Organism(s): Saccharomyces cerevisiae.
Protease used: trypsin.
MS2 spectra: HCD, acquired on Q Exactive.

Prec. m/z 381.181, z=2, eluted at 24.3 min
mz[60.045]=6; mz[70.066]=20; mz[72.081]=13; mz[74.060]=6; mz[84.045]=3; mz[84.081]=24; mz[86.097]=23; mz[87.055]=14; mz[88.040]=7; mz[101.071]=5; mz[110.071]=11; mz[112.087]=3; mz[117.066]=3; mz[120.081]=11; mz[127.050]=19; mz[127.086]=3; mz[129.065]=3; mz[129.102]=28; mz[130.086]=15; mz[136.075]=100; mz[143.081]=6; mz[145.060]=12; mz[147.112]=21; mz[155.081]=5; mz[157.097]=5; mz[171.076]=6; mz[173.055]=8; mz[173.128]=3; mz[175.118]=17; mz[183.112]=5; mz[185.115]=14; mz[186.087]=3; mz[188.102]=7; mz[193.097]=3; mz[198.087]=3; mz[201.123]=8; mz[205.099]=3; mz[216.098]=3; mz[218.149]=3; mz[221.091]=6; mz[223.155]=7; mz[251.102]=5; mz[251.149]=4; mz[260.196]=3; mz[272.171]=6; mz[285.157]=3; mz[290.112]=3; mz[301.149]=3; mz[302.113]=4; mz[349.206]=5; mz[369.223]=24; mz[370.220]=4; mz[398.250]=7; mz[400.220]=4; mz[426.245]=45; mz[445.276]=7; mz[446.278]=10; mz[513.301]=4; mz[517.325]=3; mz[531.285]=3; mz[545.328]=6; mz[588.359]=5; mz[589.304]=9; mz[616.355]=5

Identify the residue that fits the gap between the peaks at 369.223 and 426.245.
The residue matching the gap of 57.022 is glycine (G), residue mass 57.021.

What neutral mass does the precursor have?
Subtract 1.00728 from the m/z and multiply the result by 2: 760.347 Da.

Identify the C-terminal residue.
Arginine, i.e. R.

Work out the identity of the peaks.
mz,ion
175.118,y1
272.171,y2
369.223,y3
426.245,y4
589.304,y5
173.055,b2
145.060,a2
70.066,imm(P)
88.040,imm(D)
112.087,imm(R-NH3)
136.075,imm(Y)

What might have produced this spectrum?
1) GDYGPPR (confident)

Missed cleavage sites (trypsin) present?
No missed sites.